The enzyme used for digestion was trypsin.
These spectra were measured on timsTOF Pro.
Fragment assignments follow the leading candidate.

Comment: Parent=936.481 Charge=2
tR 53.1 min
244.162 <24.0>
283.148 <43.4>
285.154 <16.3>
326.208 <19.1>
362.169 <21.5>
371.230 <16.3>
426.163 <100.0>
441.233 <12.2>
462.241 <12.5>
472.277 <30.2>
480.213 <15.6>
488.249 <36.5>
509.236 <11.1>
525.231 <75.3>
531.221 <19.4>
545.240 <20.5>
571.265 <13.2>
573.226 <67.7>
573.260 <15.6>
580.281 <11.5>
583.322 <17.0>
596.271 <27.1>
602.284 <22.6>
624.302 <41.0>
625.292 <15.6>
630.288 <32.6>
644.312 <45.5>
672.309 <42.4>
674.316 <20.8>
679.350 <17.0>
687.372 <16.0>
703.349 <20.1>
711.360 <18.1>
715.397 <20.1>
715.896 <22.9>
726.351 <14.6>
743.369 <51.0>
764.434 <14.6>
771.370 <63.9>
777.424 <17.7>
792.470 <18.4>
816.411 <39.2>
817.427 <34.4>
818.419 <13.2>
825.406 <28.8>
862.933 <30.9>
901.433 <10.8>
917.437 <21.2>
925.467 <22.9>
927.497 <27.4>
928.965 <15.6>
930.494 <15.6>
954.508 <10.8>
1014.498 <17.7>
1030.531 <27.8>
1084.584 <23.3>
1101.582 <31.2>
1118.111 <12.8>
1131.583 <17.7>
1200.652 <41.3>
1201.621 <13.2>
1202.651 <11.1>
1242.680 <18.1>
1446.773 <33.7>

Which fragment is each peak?
426.163  b3
525.231  int YDFV
573.226  b4
771.370  b6
644.312  a5
283.148  a2
672.309  b5
1200.652  y11
816.411  y7
1446.773  y13
1101.582  y10
862.933  b15^2+
472.277  y4
1030.531  y9
362.169  int DFV
545.240  a4
371.230  int VVAT
687.372  y6

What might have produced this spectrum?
{"FYDFVVATLENTPVKE": "99%"}

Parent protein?
Cytosol non-specific dipeptidase (QNN11_06165, A0AA95HWH5), residues 471 to 486; it is shared, with other genes numbering 7.